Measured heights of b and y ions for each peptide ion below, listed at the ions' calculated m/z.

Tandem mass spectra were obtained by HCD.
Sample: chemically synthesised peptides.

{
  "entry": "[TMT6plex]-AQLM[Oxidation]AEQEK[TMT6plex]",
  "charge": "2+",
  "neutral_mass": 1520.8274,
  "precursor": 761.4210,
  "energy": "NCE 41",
  "mass": [301.207,376.276,429.266,505.318,542.350,633.377,689.385,762.419,833.457,889.465],
  "rel": [70,59,100,31,51,39,7,24,41,6],
  "label": ["b1","y1","b2","y2","b3","y3","b4","y4","y5","b6"]
}

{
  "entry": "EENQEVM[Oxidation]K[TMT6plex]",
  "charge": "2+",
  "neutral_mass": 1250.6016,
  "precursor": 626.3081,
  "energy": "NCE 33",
  "mass": [259.092,373.135,376.276,497.265,501.194,523.311,622.380,630.237,751.422,879.481],
  "rel": [8,10,52,9,6,100,69,10,49,7],
  "label": ["b2","b3","y1","y6²⁺","b4","y2","y3","b5","y4","y5"]
}

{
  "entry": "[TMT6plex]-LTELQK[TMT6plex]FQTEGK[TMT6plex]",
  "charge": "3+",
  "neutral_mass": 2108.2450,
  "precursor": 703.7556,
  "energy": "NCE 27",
  "mass": [343.254,376.276,433.297,444.302,562.340,573.345,586.376,648.390,659.910,663.387,686.429,712.419,723.940,768.961,774.464,791.446,814.487,833.482,838.985,884.006,938.514],
  "rel": [94,17,65,25,21,37,74,31,67,58,26,36,100,44,30,40,17,35,38,67,36],
  "label": ["b1","y1","y2","b2","y3","b3","b6²⁺","y7²⁺","b7²⁺","y4","b4","y8²⁺","b8²⁺","y9²⁺","b9²⁺","y5","b5","y10²⁺","b10²⁺","y11²⁺","y6"]
}

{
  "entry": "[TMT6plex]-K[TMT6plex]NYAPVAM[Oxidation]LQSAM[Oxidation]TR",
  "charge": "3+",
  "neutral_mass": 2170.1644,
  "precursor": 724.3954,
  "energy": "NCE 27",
  "mass": [175.119,276.167,294.218,351.239,411.711,423.202,432.771,468.289,485.228,494.239,516.816,520.747,566.350,581.271,587.428,601.869,618.807,654.326,675.386,709.330,731.928,795.958,822.414,839.474,864.534,874.992,935.571,948.510,969.449,1040.486,1131.693,1236.608],
  "rel": [4,2,2,4,1,1,22,100,2,3,8,2,34,10,1,29,18,1,30,13,13,9,7,2,3,1,12,1,3,5,2,9],
  "label": ["y1","y2","b1²⁺","b2²⁺","y7²⁺","y3","b3²⁺","b4²⁺","y8²⁺","y4","b5²⁺","y9²⁺","b6²⁺","y5","b1","b7²⁺","y11²⁺","y12²⁺","b8²⁺","y6","b9²⁺","b10²⁺","y7","b11²⁺","b3","b12²⁺","b4","b13²⁺","y8","y9","b6","y11"]
}

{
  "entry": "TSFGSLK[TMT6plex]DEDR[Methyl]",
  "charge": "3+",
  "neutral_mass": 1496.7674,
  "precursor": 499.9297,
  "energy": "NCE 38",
  "mass": [189.087,189.135,304.162,433.204,453.248,509.790,548.231,553.306,581.817,655.351,698.867],
  "rel": [16,50,17,19,14,11,6,19,100,74,19],
  "label": ["b2","y1","y2","y3","y5²⁺","y6²⁺","y4","y7²⁺","y8²⁺","y9²⁺","y10²⁺"]
}

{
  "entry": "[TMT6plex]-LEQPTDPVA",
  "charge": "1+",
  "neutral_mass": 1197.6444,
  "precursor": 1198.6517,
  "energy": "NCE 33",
  "mass": [286.176,343.254,401.203,472.297,599.304,600.355,697.408,727.362,798.456,913.483,1010.536,1109.604],
  "rel": [7,13,2,36,8,61,3,1,8,100,3,7],
  "label": ["y3","b1","y4","b2","y6","b3","b4","y7","b5","b6","b7","b8"]
}

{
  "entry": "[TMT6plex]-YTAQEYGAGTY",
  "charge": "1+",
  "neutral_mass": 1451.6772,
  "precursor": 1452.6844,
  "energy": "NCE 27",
  "mass": [393.234,494.281,565.318,631.272,693.377,760.315,822.419,888.373,959.411,985.483,1042.504,1060.458,1113.541,1170.563,1271.611],
  "rel": [14,17,22,3,45,3,100,2,2,89,57,3,91,38,52],
  "label": ["b1","b2","b3","y6","b4","y7","b5","y8","y9","b6","b7","y10","b8","b9","b10"]
}

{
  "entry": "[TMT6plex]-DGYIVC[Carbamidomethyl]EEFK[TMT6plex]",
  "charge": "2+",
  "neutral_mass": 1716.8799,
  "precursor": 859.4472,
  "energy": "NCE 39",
  "mass": [345.197,376.276,402.219,523.344,565.282,652.387,678.366,777.434,781.429,937.465,941.460,1040.528,1066.508,1153.612,1195.550,1342.619,1373.697],
  "rel": [67,44,39,32,100,16,56,24,10,9,19,15,10,5,8,2,5],
  "label": ["b1","y1","b2","y2","b3","y3","b4","b5","y4","b6","y5","y6","b7","y7","b8","b9","y9"]
}

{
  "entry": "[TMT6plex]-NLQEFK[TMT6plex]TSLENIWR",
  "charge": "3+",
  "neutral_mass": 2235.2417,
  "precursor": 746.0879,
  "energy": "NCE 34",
  "mass": [175.119,344.213,361.198,457.297,474.282,585.356,588.325,609.866,660.390,688.398,703.906,714.398,717.368,760.448,761.933,824.969,826.454,830.452,861.467,881.991,890.483,917.484,938.533,947.025,1018.532,1031.572],
  "rel": [90,38,13,26,6,21,39,55,25,23,39,42,10,31,67,61,24,8,10,100,26,14,64,25,23,35],
  "label": ["y1","b1","y2","b2","y3","b3","y4","b6²⁺","b7²⁺","y9²⁺","b8²⁺","b4","y5","b9²⁺","y10²⁺","b10²⁺","y11²⁺","y6","b5","b11²⁺","y12²⁺","y7","b12²⁺","y13²⁺","y8","b13²⁺"]
}

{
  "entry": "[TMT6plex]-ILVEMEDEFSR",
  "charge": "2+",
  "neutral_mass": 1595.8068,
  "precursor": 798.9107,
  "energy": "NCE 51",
  "mass": [175.119,262.151,343.254,409.219,456.338,538.262,555.407,653.289,684.449,782.332,815.490,913.372,944.532,1059.559,1141.483],
  "rel": [70,16,100,23,72,29,35,6,40,1,6,2,1,3,1],
  "label": ["y1","y2","b1","y3","b2","y4","b3","y5","b4","y6","b5","y7","b6","b7","y9"]
}